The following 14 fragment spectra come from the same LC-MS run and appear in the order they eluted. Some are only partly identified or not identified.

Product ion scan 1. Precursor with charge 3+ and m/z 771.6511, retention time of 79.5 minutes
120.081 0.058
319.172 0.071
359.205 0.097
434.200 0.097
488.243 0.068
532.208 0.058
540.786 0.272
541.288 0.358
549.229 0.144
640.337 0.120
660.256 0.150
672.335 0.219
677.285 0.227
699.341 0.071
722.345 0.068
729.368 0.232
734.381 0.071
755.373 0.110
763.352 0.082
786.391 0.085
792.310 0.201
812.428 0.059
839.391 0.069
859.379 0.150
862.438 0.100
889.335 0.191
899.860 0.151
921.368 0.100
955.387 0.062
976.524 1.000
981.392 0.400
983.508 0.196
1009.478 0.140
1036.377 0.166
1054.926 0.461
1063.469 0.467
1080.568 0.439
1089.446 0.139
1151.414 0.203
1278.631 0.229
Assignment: GFFYNRYDVDDEDQDDSGR
Conf.: firm, 99%
Theoretical neutral mass: 2311.9254 Da | Explained intensity: 39% | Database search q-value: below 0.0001 | Residues whose order the peaks leave open: G1-F2, N5-D8, S17-R19
Peak assignments:
120.081: imm(F)
319.172: y3+
434.200: y4+
532.208: y5-NH3+
549.229: y5+
660.256: y6-NH3+
677.285: y6+
792.310: y7+
899.860: y15++
921.368: y8+
981.392: y16++
1036.377: y9+
1054.926: y17++
1063.469: b8+
1151.414: y10+

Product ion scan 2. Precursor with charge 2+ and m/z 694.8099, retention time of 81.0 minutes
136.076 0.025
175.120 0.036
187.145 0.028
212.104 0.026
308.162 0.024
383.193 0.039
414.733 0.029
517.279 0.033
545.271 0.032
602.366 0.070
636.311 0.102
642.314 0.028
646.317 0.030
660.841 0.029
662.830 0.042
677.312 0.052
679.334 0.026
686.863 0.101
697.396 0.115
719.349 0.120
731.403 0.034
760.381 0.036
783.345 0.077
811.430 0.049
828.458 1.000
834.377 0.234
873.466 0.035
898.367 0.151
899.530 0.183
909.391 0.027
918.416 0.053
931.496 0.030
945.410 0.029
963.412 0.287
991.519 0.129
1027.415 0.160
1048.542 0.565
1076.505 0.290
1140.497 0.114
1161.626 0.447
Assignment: FTLEDM[+15.9949]GEQFR
Conf.: good, 90%
Theoretical neutral mass: 1387.6078 Da | Explained intensity: 32% | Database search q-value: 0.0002 | Residues whose order the peaks leave open: F1-T2, G7-F10
Peak assignments:
175.120: y1+
636.311: y5+
719.349: y6-CH4SO+
783.345: y6+
834.377: y7-CH4SO+
898.367: y7+
963.412: y8-CH4SO+
1027.415: y8+
1076.505: y9-CH4SO+
1140.497: y9+

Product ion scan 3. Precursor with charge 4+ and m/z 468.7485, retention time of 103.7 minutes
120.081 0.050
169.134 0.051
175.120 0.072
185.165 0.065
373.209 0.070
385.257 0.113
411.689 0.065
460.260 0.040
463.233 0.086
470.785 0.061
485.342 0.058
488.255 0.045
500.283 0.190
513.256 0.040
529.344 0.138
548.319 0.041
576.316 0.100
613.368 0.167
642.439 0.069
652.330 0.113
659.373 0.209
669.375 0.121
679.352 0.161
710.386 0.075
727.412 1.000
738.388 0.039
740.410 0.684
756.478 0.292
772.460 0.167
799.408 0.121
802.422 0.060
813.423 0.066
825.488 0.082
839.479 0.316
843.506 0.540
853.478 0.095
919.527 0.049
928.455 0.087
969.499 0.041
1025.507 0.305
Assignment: ASIPVEHLPEFAAHPEK
Conf.: good, 90%
Theoretical neutral mass: 1870.9577 Da | Explained intensity: 11% | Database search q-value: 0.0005 | Residues whose order the peaks leave open: A1-L8, F11-H14, P15-K17
Peak assignments:
120.081: imm(F)
373.209: y3+
513.256: y9++
799.408: y7+
928.455: y8+
1025.507: y9+

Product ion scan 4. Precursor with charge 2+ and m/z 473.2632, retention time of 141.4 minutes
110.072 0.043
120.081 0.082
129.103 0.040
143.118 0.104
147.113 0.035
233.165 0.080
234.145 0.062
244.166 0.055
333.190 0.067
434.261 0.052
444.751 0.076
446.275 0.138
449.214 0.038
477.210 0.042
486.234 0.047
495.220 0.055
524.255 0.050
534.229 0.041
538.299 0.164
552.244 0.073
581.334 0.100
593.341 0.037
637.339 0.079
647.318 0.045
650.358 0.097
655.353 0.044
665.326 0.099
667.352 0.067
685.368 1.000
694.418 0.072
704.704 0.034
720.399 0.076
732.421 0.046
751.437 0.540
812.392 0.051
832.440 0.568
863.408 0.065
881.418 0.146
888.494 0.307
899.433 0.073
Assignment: [-17.0265]-QLAGFIASR
Conf.: good, 85%
Runners-up: IFFSYIR - speculative, 5%
Theoretical neutral mass: 944.5080 Da | Explained intensity: 10% | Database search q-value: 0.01 | Residues whose order the peaks leave open: Q1-A3, A7-R9
Peak assignments, taking the likeliest candidate:
120.081: imm(F)
333.190: y3+
446.275: y4+
593.341: y5+
650.358: y6+
667.352: b7-NH3+

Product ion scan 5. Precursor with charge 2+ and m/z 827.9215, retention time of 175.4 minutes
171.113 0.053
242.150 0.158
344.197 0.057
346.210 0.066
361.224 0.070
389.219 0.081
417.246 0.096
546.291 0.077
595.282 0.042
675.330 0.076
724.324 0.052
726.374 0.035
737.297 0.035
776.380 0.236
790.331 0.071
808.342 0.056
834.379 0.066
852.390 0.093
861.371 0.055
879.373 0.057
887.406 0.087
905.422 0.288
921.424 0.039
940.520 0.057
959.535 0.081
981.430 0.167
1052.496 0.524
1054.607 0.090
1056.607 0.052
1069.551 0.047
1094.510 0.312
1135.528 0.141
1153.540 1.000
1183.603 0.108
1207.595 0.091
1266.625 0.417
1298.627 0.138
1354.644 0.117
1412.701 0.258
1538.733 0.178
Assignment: GIAFITFETEEAAQK
Conf.: firm, 99%
Theoretical neutral mass: 1653.8250 Da | Explained intensity: 59% | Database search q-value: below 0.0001 | Residues whose order the peaks leave open: G1-I2, A13-K15
Peak assignments:
171.113: b2+
242.150: b3+
346.210: y3+
361.224: a4+
389.219: b4+
417.246: y4+
546.291: y5+
675.330: y6+
776.380: y7+
887.406: y8-H2O+
905.422: y8+
1052.496: y9+
1135.528: y10-H2O+
1153.540: y10+
1266.625: y11+
Likely also present: LQQLFNHTM[+15.9949]FILEQEEYQR [z=3] - y4+ 595.282, y5+ 724.324, y6+ 852.390, y7+ 981.430, y8+ 1094.510, y9+ 1207.595

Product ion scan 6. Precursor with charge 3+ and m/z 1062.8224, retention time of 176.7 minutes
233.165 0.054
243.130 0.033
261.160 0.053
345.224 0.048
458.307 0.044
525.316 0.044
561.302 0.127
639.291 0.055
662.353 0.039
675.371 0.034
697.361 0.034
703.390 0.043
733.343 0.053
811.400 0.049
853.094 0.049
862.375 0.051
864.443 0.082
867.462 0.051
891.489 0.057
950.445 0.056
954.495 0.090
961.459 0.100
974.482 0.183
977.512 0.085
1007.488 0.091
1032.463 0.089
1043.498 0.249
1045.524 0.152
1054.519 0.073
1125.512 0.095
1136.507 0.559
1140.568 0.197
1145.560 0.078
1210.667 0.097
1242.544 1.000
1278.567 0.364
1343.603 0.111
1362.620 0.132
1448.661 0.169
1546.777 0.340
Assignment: LFLEEAPDGEGYEDRQEYAAGLGDLESGR
Conf.: good, 90%
Theoretical neutral mass: 3185.4425 Da | Explained intensity: 45% | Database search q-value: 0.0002 | Residues whose order the peaks leave open: L1-F2, L3-A6, P7-D8, G9-D14, R15-Y18, A20-L22, G23-D24, L25-R29
Peak assignments:
233.165: a2+
261.160: b2+
561.302: y5+
733.343: y7+
811.400: y15++
974.482: y10+
1045.524: y11+
1136.507: y21++
1242.544: y23++
1448.661: y14-NH3+

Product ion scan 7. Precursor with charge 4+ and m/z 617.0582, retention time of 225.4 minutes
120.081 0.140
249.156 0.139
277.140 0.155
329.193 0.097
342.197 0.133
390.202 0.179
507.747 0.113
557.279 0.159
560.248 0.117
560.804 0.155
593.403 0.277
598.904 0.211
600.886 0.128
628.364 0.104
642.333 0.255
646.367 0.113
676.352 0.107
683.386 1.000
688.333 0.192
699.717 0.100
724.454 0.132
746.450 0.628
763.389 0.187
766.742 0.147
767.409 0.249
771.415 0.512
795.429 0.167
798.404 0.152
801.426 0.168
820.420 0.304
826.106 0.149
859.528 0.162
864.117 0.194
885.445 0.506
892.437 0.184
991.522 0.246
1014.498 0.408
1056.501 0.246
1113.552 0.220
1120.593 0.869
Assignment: YILQQFEEMGLVESDPEKPGR
Conf.: good, 90%
Theoretical neutral mass: 2464.1944 Da | Explained intensity: 35% | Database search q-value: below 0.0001 | Residues whose order the peaks leave open: Y1-Q5, F6-M9, G10-L11, P16-K18, P19-R21
Peak assignments:
120.081: imm(F)
249.156: a2+
329.193: y3+
342.197: y6++
507.747: y9++
557.279: y10++
642.333: y12++
646.367: b5+
683.386: y6+
798.404: y7+
885.445: y8+
1014.498: y9+
1113.552: y10+

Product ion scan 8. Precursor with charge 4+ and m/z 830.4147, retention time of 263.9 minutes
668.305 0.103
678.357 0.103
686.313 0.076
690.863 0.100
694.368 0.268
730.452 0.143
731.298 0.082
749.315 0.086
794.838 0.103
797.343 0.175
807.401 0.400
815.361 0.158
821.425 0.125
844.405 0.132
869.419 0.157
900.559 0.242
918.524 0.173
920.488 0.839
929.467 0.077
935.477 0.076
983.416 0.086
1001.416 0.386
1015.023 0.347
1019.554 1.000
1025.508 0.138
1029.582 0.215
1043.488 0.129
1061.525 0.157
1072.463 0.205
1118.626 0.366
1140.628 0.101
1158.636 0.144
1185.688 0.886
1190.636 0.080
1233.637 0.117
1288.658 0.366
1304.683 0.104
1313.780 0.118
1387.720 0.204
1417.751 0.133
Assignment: EAEREAEADASEGADMLMVKPGLPYLDVLAK
Conf.: tentative, 60%
Peak assignments:
668.305: b6-H2O+
686.313: b6+
797.343: b7-H2O+
815.361: b7+
918.524: y8+
983.416: b9-H2O+
1001.416: b9+
1072.463: b10+
1185.688: y11+
1313.780: y12+
Likely also present: GTDPGDVVIEELFNR [z=2] - y5+ 678.357, y6+ 807.401, y7+ 920.488, y8+ 1019.554, y9+ 1118.626, y12+ 1387.720

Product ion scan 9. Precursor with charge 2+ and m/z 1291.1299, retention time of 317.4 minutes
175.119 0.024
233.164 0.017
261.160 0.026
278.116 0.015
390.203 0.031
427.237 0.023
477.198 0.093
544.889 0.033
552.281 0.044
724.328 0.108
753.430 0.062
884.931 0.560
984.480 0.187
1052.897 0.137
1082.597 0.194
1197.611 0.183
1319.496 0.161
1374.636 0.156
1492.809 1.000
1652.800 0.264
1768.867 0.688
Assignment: AYPTYDFAC[+57.0215]PVVDSIEGVTHALR
Conf.: tentative, 60%
Peak assignments:
175.119: y1+
477.198: int PTYD
753.430: y7+
984.480: y18-H2O++
1082.597: y10+
1197.611: y11+
1492.809: y14+

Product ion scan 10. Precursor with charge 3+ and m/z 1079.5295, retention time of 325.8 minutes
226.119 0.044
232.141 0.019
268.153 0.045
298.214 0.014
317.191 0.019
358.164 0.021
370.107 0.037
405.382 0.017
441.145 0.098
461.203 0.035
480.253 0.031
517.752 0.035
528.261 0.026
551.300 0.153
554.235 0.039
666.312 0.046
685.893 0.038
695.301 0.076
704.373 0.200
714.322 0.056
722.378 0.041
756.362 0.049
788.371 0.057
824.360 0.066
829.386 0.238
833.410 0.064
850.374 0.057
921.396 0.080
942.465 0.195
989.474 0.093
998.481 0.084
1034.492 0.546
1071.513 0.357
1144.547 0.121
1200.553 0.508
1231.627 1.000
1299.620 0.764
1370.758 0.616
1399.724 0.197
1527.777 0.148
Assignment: GLPQMGTLGAGNHYAEIQVVEEIYDAYAAR
Conf.: good, 90%
Theoretical neutral mass: 3235.5608 Da | Explained intensity: 37% | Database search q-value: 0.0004 | Residues whose order the peaks leave open: G1-V19, A28-R30
Peak assignments:
317.191: y3+
480.253: y4+
551.300: y5+
666.312: y6+
829.386: y7+
942.465: y8+
1071.513: y9+
1200.553: y10+
1299.620: y11+

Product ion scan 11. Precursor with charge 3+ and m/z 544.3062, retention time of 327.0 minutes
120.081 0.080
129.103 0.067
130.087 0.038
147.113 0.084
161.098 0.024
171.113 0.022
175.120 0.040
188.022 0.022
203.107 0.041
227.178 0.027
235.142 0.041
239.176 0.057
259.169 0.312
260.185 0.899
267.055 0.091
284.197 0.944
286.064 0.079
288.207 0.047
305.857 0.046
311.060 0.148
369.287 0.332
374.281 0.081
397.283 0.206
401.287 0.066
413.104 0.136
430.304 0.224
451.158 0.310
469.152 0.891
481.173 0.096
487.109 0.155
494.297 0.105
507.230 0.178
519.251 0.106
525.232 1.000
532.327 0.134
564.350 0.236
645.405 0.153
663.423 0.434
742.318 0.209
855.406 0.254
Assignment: AM[+15.9949]SHALDILVYLLR
Conf.: firm, 99%
Theoretical neutral mass: 1629.8912 Da | Explained intensity: 17% | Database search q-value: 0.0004 | Residues whose order the peaks leave open: A1-D7
Peak assignments:
175.120: y1+
288.207: y2+
401.287: y3+
494.297: y8-NH3++
564.350: y4+
663.423: y5+
742.318: b7+
855.406: b8+

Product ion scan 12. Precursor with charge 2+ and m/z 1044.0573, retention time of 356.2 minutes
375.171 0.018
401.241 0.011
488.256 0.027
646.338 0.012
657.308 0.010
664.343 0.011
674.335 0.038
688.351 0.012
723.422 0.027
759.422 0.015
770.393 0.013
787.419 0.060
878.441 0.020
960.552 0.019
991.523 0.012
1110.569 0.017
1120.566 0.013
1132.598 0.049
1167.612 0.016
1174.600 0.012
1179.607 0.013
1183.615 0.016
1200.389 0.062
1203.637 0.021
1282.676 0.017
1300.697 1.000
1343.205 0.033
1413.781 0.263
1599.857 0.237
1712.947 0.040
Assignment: VM[+15.9949]QLWLPAGDTLLEMVVR
Conf.: good, 90%
Theoretical neutral mass: 2086.0955 Da | Explained intensity: 88% | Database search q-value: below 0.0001 | Residues whose order the peaks leave open: V1-Q3, G9-D10, T11-R18
Peak assignments:
375.171: b3+
488.256: b4+
646.338: a5+
657.308: b5-NH3+
674.335: b5+
723.422: b6-CH4SO+
759.422: a6+
770.393: b6-NH3+
787.419: b6+
960.552: y8+
1132.598: y10+
1203.637: y11+
1282.676: y12-H2O+
1300.697: y12+
1413.781: y13+
1599.857: y14+
1712.947: y15+

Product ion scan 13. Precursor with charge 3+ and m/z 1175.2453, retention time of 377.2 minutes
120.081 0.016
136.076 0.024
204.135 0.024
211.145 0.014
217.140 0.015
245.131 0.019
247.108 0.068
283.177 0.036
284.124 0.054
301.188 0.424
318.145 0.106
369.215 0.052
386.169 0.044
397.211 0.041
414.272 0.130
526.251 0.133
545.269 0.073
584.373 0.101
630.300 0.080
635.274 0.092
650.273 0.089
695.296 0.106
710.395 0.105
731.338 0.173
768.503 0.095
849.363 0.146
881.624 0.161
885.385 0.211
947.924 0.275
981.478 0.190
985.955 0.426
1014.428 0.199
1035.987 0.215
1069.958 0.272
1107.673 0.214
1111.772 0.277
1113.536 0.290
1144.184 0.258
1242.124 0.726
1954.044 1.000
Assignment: YTAAGADMLFPEGLETEEEFQAFAHALAVLPGK
Conf.: tentative, 60%
Peak assignments:
120.081: imm(F)
136.076: imm(Y)
204.135: y2+
247.108: b2-H2O+
283.177: y3-H2O+
284.124: int PEG
301.188: y3+
318.145: b3-H2O+
397.211: int PEGL
414.272: y4+
526.251: int PEGLE
584.373: y6+
650.273: b7+
768.503: y8+
1242.124: y23++

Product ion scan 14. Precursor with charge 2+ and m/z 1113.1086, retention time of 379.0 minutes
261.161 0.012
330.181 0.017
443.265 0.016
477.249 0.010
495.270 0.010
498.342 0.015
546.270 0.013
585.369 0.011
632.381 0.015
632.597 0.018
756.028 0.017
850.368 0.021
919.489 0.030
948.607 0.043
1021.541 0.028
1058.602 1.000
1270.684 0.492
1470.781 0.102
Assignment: LFLSFFSLPDPQTFSPLLR
Conf.: good, 90%
Theoretical neutral mass: 2224.1932 Da | Explained intensity: 83% | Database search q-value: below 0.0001 | Residues whose order the peaks leave open: L1-F2, L3-L8, P9-D10, P11-F14, P16-R19
Peak assignments:
261.161: b2+
443.265: b4-H2O+
498.342: y4+
585.369: y5+
1058.602: y9+
1270.684: y11+

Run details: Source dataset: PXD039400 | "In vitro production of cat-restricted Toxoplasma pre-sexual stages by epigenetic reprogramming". The study's record names Homo sapiens and Toxoplasma gondii RH. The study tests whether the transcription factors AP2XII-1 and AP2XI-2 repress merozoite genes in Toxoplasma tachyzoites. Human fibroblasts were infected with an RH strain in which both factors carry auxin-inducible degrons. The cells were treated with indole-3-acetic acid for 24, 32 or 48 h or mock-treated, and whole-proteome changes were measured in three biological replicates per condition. Experimental condition: strain: RH AP2XII-1 mAID / AP2XI-2 mAID; material: infected human foreskin fibroblast cells; genotype: AP2XII-1 and AP2XI-2 conditional double knockdown (auxin-inducible degron); treatment: indole-3-acetic acid (AP2 depletion); time: 48 h; medium: DMEM with 10% fetal bovine serum. Cleaved with trypsin. MS instrument: Q Exactive HF.